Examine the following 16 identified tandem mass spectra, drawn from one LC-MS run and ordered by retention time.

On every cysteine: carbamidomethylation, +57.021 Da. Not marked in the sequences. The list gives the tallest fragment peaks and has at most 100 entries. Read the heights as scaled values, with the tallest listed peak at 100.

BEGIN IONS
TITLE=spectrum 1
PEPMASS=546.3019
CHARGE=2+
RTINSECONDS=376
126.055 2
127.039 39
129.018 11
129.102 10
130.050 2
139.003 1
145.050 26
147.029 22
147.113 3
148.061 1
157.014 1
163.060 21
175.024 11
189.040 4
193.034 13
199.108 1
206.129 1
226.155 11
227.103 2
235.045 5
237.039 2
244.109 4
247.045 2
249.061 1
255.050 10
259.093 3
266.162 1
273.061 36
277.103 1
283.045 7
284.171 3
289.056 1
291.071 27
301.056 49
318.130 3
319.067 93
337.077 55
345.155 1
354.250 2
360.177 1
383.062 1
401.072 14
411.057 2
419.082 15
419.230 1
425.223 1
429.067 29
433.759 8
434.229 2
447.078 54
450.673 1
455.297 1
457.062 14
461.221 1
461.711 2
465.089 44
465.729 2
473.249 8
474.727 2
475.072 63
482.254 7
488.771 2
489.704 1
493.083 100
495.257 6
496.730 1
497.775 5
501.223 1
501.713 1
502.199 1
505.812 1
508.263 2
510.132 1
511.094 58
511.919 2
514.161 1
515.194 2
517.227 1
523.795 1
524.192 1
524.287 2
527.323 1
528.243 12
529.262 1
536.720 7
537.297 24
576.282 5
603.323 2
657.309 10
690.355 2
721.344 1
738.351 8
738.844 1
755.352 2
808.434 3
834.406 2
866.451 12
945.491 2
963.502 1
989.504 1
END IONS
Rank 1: PKKTESHHK
Certainty: highly likely
Peak assignments: {"y1-H2O": 129.102, "y1": 147.113, "b2": 226.155, "y2-H2O": 266.162, "y2": 284.171, "b3": 354.250, "b4": 455.297, "b8++": 473.249, "y8-H2O++": 488.771, "y8++": 497.775, "y4": 508.263, "p-H2O++": 537.297, "y6": 738.351, "b7": 808.434, "y7": 866.451, "b8": 945.491}

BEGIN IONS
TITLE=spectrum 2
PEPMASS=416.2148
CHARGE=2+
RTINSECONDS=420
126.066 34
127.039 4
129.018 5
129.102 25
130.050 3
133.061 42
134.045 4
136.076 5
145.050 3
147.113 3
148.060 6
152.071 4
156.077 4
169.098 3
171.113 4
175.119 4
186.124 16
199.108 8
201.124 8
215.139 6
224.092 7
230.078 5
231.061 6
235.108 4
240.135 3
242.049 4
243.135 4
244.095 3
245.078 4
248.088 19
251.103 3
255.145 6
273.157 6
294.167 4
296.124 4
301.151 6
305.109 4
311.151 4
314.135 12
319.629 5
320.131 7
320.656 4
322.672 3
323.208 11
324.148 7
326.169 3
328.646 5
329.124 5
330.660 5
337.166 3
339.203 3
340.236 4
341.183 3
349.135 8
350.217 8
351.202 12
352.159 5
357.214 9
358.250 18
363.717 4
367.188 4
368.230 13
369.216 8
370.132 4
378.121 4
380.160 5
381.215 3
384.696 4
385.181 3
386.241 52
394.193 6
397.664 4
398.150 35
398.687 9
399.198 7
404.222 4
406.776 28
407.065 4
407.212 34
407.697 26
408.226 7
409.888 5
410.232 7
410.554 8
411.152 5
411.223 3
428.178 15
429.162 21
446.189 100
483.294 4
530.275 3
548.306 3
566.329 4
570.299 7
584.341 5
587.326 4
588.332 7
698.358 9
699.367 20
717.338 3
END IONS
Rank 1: GKSIPTDN
Certainty: almost certain
Peak assignments: {"y1": 133.061, "b2-NH3": 169.098, "int PT-CO": 171.113, "b2": 186.124, "int PT": 199.108, "int SI": 201.124, "y2-H2O": 230.078, "y2-NH3": 231.061, "y2": 248.088, "b3-H2O": 255.145, "b3": 273.157, "int PTD-H2O": 296.124, "int PTD": 314.135, "b7-H2O++": 341.183, "y3": 349.135, "a4": 358.250, "b4-H2O": 368.230, "b4-NH3": 369.216, "b4": 386.241, "p-H2O++": 407.212, "p-NH3++": 407.697, "y4-H2O": 428.178, "y4-NH3": 429.162, "y4": 446.189, "b5": 483.294, "b6-H2O": 566.329, "b6": 584.341, "b7": 699.367}

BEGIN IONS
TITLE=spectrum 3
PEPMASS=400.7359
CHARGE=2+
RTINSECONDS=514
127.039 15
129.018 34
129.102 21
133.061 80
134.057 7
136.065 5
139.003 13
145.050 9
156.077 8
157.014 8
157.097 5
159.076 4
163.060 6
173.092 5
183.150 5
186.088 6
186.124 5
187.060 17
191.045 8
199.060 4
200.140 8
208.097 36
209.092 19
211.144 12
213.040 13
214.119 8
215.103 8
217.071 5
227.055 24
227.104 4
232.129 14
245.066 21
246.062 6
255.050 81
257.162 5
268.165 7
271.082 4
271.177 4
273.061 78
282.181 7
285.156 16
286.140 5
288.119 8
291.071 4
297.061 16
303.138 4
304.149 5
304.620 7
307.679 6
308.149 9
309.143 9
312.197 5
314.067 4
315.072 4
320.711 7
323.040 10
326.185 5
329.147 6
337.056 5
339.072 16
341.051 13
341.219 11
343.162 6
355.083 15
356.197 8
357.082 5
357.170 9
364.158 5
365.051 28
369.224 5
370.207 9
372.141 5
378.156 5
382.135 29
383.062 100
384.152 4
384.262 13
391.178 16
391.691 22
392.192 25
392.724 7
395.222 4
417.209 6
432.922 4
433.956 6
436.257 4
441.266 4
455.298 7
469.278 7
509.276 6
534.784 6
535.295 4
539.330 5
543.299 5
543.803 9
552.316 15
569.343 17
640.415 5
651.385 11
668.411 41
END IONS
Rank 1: AKALANVN
Certainty: almost certain
Peak assignments: {"y1": 133.061, "b2": 200.140, "y2-H2O": 214.119, "y2-NH3": 215.103, "y2": 232.129, "b3": 271.177, "y3-NH3": 329.147, "b4": 384.262, "y4": 417.209, "b5": 455.298, "b6-NH3": 552.316, "b6": 569.343, "a7": 640.415, "b7-NH3": 651.385, "b7": 668.411}

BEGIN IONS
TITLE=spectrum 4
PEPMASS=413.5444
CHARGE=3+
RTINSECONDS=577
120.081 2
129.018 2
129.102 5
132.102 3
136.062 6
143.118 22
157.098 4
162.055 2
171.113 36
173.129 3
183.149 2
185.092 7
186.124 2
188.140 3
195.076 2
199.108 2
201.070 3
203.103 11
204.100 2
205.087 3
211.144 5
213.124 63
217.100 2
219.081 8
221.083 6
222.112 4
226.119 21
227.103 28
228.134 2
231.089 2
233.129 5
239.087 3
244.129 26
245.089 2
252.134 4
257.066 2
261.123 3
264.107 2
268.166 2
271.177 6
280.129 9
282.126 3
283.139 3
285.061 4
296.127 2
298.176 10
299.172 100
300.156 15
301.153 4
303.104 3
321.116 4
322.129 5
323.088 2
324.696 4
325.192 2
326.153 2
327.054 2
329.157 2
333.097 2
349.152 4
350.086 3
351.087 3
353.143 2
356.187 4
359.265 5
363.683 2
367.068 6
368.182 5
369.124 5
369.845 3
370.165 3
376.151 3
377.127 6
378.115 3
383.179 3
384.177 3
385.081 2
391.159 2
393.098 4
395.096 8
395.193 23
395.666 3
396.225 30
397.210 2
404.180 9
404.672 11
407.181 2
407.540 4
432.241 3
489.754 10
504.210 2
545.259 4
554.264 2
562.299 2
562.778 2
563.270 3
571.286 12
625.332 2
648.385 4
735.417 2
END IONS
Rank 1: PYDQSPGPKHL
Certainty: highly likely
Peak assignments: {"y1": 132.102, "a2": 233.129, "b2": 261.123, "y6++": 324.696, "y6++ iso1": 325.192, "b3": 376.151, "p-H2O+++": 407.540, "y8++": 432.241, "y9++": 489.754, "b4": 504.210, "b10-H2O++": 545.259, "b10++": 554.264, "y10-NH3++": 562.778, "y10++": 571.286, "y6": 648.385, "y7": 735.417}

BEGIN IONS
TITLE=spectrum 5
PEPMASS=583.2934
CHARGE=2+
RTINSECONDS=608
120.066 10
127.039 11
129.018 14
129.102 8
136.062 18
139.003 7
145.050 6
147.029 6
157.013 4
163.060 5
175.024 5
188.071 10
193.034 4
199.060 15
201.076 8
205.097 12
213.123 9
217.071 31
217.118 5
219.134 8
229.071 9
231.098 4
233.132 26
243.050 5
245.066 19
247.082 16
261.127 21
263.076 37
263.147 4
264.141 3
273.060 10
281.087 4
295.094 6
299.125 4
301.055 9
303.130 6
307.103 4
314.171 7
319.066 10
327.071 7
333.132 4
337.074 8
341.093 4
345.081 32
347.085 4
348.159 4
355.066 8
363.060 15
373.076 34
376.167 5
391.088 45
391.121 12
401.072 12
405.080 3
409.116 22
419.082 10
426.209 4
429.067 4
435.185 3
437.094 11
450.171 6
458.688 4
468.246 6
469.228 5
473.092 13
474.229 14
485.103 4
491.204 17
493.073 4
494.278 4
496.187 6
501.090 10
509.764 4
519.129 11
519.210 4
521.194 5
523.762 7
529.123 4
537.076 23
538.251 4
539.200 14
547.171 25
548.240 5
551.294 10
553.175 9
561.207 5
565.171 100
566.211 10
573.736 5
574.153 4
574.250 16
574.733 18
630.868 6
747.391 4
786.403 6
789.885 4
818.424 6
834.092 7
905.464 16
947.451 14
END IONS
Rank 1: M[+15.9949]LSAEEKAAVT
Certainty: highly likely
Peak assignments: {"y1": 120.066, "y2": 219.134, "a2": 233.132, "b2": 261.127, "b3": 348.159, "b9++": 474.229, "b10++": 523.762, "b5": 548.240, "p-CH4SO++": 551.294, "y7": 747.391, "y8": 818.424, "y9": 905.464, "b9": 947.451}

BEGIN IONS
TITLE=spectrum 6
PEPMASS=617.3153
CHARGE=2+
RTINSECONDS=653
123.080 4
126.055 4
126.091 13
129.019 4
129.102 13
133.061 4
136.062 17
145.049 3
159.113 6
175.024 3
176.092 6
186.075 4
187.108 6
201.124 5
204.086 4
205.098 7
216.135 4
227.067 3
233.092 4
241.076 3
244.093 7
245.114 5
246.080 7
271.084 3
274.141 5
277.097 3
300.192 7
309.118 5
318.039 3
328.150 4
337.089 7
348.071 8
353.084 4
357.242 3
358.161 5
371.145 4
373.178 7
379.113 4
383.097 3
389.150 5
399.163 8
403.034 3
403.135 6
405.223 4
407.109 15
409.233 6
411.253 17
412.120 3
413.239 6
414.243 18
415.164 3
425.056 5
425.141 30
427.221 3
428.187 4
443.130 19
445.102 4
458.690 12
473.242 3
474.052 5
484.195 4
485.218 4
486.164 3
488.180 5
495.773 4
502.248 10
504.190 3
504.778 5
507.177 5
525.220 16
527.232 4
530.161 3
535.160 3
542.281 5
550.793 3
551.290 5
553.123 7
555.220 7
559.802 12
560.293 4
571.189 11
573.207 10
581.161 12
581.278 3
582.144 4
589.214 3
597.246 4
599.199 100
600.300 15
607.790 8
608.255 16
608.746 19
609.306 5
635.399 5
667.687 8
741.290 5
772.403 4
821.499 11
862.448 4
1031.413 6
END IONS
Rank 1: DQKTWLNSKN
Certainty: highly likely
Peak assignments: {"y1": 133.061, "b2-NH3": 227.067, "b2": 244.093, "b4": 473.242, "y8++": 495.773, "b9-H2O++": 542.281, "y9-H2O++": 550.793, "b9++": 551.290, "y9++": 559.802, "b6": 772.403, "y7": 862.448}

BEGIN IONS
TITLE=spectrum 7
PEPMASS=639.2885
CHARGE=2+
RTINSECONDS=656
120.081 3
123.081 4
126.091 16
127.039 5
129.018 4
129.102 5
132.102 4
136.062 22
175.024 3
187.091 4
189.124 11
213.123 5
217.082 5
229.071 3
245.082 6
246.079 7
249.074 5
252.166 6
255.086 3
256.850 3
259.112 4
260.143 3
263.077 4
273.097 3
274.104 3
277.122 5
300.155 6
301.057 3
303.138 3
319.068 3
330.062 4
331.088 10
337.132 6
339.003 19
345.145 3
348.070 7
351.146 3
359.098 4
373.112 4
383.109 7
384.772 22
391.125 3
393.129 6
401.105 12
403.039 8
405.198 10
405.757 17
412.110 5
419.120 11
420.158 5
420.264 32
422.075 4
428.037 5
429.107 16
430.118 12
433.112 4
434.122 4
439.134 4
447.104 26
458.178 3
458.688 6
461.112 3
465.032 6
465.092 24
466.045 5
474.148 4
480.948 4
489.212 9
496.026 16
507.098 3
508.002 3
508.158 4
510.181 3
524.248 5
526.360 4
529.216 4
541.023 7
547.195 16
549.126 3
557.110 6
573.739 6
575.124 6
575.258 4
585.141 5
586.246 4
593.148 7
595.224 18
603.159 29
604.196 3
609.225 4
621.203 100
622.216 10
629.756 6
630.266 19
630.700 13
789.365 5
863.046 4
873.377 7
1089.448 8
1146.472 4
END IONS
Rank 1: MKNDPSAESEGL
Certainty: highly likely
Peak assignments: {"y1": 132.102, "y2": 189.124, "b2": 260.143, "y3-H2O": 300.155, "y4": 405.198, "b4": 489.212, "b11++": 573.739, "y8": 789.365, "b8": 873.377, "b10": 1089.448, "b11": 1146.472}

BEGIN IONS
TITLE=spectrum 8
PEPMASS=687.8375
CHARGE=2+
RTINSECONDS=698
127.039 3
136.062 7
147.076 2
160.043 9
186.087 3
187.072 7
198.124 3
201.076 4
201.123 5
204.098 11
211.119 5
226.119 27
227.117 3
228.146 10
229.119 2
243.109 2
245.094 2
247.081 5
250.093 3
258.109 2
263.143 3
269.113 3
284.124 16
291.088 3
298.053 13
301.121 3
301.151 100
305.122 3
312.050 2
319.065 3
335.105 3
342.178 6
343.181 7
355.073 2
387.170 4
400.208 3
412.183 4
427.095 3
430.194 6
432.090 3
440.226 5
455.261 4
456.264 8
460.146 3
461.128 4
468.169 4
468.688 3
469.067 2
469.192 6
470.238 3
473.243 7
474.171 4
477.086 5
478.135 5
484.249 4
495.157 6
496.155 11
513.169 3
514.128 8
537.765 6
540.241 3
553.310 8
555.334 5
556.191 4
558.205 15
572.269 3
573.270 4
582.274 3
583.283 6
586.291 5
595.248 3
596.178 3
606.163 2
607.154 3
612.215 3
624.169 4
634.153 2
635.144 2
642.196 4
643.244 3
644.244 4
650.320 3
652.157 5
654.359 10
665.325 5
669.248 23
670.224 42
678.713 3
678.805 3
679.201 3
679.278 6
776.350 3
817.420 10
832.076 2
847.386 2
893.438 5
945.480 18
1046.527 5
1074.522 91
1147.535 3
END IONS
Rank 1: ARPDITYQEPQG
Certainty: almost certain
Peak assignments: {"y2-H2O": 186.087, "y2-NH3": 187.072, "int PQ-CO": 198.124, "int DI-CO": 201.123, "y2": 204.098, "b2-NH3": 211.119, "int PQ": 226.119, "b2": 228.146, "int DI": 229.119, "int QE": 258.109, "y3-NH3": 284.124, "y3": 301.151, "b7-H2O++": 400.208, "y4-H2O": 412.183, "y4": 430.194, "b4": 440.226, "b8++": 473.243, "b9++": 537.765, "y5-H2O": 540.241, "b5": 553.310, "b10++": 586.291, "b11++": 650.320, "b6": 654.359, "b7": 817.420, "b8": 945.480, "a9": 1046.527, "b9": 1074.522, "y10": 1147.535}

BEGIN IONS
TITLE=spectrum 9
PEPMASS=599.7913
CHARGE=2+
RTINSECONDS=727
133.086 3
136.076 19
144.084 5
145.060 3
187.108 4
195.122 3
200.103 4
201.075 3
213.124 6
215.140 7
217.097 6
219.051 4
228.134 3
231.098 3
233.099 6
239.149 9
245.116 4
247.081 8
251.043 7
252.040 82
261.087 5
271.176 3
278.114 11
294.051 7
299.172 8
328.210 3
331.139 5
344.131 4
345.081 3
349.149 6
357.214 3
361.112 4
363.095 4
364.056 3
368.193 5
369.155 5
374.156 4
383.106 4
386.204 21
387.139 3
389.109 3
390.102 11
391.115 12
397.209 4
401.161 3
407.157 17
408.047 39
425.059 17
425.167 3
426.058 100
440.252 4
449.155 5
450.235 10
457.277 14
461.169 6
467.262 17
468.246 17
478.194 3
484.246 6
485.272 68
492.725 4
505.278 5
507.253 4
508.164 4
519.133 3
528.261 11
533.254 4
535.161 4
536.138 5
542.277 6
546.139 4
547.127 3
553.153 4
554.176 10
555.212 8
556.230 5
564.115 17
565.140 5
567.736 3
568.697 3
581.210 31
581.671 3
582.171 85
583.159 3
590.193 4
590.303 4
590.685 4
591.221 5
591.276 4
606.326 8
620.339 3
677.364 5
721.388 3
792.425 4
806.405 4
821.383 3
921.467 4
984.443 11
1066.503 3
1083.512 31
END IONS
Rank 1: YNEATGGKYVP
Certainty: highly likely
Peak assignments: {"imm(Y)": 136.076, "y2": 215.140, "b2-NH3": 261.087, "b2": 278.114, "b3": 407.157, "b4-NH3": 461.169, "b4": 478.194, "b9++": 492.725, "b10-H2O++": 533.254, "p-NH3++": 591.276, "y6": 620.339, "y7": 721.388, "y8": 792.425, "b8": 821.383, "y9": 921.467, "b9": 984.443, "b10": 1083.512}

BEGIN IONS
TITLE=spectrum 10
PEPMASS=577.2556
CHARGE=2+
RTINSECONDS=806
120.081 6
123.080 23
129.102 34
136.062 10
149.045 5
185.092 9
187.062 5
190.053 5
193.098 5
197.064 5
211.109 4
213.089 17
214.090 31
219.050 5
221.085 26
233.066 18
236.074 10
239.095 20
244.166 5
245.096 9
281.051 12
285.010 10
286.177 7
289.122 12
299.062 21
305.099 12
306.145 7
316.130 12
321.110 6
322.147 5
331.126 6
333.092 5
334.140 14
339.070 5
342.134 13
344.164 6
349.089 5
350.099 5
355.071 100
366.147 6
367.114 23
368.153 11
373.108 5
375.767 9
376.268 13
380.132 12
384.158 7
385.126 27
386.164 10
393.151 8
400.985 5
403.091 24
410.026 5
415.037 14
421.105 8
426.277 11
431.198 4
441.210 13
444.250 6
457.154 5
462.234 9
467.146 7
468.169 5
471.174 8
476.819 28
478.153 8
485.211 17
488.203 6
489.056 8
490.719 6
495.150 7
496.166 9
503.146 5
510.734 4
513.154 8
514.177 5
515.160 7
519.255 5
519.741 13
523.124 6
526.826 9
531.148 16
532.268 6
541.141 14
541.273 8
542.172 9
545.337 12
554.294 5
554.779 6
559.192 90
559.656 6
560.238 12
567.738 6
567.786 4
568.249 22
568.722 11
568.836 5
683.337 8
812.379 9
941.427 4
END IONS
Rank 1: DPEEEIVEHG
Certainty: highly likely
Peak assignments: {"a2": 185.092, "b2": 213.089, "b3": 342.134, "y4": 441.210, "b4": 471.174, "y9-H2O++": 510.734, "y9++": 519.741, "y5": 554.294, "p-H2O++": 568.249, "y6": 683.337, "b7": 812.379, "b8": 941.427}

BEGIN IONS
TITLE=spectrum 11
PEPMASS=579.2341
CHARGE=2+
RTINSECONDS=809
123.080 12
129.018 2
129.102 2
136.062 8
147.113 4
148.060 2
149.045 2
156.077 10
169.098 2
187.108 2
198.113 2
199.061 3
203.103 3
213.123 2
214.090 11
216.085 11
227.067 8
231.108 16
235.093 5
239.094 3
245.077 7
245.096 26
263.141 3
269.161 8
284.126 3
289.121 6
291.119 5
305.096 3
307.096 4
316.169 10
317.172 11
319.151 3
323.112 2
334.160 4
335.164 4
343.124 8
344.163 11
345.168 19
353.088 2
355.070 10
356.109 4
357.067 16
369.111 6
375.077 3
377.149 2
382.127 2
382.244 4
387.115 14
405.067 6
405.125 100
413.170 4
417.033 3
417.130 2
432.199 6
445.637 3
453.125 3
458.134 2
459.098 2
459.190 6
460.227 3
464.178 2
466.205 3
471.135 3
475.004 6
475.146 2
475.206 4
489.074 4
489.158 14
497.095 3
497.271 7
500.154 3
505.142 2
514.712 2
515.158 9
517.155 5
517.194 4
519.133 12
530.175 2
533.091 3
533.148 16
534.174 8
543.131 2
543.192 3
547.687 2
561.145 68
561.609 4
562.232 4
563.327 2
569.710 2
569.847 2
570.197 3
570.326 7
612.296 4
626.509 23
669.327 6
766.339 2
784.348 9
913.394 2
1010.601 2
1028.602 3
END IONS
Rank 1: EDEDGDDLLH
Certainty: highly likely
Peak assignments: {"y1": 156.077, "b2-H2O": 227.067, "b2": 245.077, "y2": 269.161, "y6++": 335.164, "b3-H2O": 356.109, "y3": 382.244, "b4-H2O": 471.135, "y4": 497.271, "y9++": 514.712, "y5": 612.296, "y6": 669.327, "y7-H2O": 766.339, "y7": 784.348, "y8": 913.394}

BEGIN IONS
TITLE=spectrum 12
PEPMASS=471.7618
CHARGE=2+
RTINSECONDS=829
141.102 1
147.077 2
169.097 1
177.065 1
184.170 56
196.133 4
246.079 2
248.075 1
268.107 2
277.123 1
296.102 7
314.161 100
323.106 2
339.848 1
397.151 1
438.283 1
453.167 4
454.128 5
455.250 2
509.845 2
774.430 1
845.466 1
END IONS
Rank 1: PALRPGGFQ
Certainty: highly likely
Peak assignments: {"a2": 141.102, "y1": 147.077, "b2": 169.097, "b4": 438.283, "y7": 774.430, "y8": 845.466}

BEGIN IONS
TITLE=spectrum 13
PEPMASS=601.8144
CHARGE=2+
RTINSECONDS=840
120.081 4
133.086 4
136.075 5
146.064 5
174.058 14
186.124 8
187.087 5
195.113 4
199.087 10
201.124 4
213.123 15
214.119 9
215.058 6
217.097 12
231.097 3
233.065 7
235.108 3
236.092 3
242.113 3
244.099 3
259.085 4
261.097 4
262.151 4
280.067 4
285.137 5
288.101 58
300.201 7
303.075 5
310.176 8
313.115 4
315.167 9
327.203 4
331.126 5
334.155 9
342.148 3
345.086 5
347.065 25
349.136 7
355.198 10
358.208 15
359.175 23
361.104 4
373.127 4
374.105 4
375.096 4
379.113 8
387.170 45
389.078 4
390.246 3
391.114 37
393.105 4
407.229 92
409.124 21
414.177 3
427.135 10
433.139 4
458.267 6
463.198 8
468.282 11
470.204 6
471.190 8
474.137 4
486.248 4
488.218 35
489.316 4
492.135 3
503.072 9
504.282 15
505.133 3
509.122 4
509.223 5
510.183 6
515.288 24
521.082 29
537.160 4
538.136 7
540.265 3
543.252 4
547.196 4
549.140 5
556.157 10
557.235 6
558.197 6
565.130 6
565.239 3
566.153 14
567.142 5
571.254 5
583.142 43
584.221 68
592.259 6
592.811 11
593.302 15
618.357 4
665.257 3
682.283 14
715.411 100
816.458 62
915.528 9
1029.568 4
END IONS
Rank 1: [+42.0106]-MNVTPEVKSR
Certainty: almost certain
Peak assignments: {"a1": 146.064, "b1": 174.058, "y2": 262.151, "b2": 288.101, "int NVT": 315.167, "y6++": 358.208, "a3": 359.175, "b3": 387.170, "y3": 390.246, "y8++": 458.267, "b4-H2O": 470.204, "b4-NH3": 471.190, "b4": 488.218, "y4": 489.316, "y9++": 515.288, "p-H2O++": 592.811, "p-NH3++": 593.302, "y5": 618.357, "y6": 715.411, "y7": 816.458, "y8": 915.528, "y9": 1029.568}

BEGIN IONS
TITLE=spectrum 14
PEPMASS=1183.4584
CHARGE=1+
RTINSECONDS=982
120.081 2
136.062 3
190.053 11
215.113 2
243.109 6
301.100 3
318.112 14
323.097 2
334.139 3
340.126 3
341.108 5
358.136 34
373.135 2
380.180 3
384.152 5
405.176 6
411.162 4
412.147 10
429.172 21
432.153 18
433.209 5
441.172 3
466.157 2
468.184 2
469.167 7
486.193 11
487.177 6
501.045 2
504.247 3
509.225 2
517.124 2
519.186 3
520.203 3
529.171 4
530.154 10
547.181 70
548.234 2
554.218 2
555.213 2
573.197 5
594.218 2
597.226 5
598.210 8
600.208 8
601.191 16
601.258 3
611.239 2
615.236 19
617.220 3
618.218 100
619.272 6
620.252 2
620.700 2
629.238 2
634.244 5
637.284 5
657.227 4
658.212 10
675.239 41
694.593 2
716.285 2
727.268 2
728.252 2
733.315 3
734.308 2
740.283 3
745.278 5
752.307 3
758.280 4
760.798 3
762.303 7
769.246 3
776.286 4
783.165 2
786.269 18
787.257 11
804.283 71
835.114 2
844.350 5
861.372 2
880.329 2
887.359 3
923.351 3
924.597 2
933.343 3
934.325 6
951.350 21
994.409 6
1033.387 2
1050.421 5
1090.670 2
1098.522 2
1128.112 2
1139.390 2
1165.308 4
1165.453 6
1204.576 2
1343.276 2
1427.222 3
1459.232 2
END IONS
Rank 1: [+42.0106]-M[+15.9949]QNDAGEFVD
Certainty: almost certain
Peak assignments: {"imm(F)": 120.081, "b1": 190.053, "int QN-CO": 215.113, "int QN": 243.109, "b2": 318.112, "int GEF": 334.139, "int QND": 358.136, "int DAGE": 373.135, "y3": 380.180, "int AGEF": 405.176, "int QNDA": 429.172, "b3": 432.153, "int GEFV": 433.209, "y4": 509.225, "a4": 519.186, "b4": 547.181, "y5-H2O": 548.234, "b5-CH4SO": 554.218, "b5-H2O": 600.208, "b5-NH3": 601.191, "b6-CH4SO": 611.239, "b5": 618.218, "y6-H2O": 619.272, "y6": 637.284, "b6-H2O": 657.227, "b6-NH3": 658.212, "b6": 675.239, "b7-CH4SO": 740.283, "y7": 752.307, "a7": 776.286, "b7-H2O": 786.269, "b7-NH3": 787.257, "b7": 804.283, "b8-CH4SO": 887.359, "a8": 923.351, "b8-H2O": 933.343, "b8-NH3": 934.325, "b8": 951.350, "y9": 994.409, "b9-NH3": 1033.387, "b9": 1050.421, "p-H2O": 1165.453}

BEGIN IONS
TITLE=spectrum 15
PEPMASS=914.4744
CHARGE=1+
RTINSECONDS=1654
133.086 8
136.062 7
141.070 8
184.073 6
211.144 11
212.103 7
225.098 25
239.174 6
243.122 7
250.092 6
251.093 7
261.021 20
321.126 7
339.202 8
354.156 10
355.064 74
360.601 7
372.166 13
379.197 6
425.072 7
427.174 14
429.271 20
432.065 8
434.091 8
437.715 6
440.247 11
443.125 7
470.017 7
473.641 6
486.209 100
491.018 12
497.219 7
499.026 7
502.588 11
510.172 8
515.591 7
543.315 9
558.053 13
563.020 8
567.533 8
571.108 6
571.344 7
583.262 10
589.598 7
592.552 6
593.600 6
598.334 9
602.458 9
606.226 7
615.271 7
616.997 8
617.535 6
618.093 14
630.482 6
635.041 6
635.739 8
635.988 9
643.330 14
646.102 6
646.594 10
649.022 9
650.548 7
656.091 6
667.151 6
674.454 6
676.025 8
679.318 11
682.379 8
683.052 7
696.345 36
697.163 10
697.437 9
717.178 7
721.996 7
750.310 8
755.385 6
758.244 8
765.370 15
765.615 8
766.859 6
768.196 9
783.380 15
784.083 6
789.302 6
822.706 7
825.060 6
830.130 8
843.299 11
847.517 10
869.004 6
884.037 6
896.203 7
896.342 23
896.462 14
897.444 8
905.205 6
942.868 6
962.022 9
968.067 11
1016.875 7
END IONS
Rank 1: SHFNPLSL
Certainty: almost certain
Peak assignments: {"b2": 225.098, "b3": 372.166, "y4": 429.271, "b4": 486.209, "y5": 543.315, "b5": 583.262, "b6-NH3": 679.318, "b6": 696.345, "a7": 755.385, "b7-H2O": 765.370, "b7": 783.380, "p-H2O": 896.462, "p-NH3": 897.444}

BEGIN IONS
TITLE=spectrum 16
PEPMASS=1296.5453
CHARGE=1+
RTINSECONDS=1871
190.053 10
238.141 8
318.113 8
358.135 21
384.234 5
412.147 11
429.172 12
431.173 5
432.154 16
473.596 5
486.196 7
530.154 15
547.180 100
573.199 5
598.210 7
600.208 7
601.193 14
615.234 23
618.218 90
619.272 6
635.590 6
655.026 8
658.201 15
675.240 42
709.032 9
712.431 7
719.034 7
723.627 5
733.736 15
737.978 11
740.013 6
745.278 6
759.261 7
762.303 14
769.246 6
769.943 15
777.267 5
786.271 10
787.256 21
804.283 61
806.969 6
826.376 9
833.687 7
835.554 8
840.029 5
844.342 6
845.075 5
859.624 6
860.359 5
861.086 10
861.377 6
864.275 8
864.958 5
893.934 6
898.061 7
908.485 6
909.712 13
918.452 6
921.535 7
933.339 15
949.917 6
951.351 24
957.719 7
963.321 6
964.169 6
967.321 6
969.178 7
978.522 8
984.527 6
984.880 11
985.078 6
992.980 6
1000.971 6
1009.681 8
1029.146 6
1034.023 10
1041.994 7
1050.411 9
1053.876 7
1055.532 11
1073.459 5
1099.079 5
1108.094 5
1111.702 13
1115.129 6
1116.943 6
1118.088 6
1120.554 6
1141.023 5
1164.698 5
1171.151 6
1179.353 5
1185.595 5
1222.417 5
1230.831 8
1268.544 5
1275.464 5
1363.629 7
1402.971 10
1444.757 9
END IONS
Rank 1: [+42.0106]-M[+15.9949]QNDAGEFVDL
Certainty: almost certain
Peak assignments: {"b1": 190.053, "b2": 318.113, "int QND": 358.135, "int QNDA": 429.172, "b3": 432.154, "b4": 547.180, "b5-H2O": 600.208, "b5-NH3": 601.193, "b5": 618.218, "b6": 675.240, "b7-H2O": 786.271, "b7-NH3": 787.256, "b7": 804.283, "b8-H2O": 933.339, "b8": 951.351, "b9": 1050.411}

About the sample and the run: The sample was obtained from Homo sapiens. Sample details: strain: A375; material: melanoma cells; extract: MHC class I immunopeptides (mild acid elution); method: Orbitrap Astral, data dependent acquisition. The analysis was done without digesting the sample with a protease. Which fragmentation method? HCD.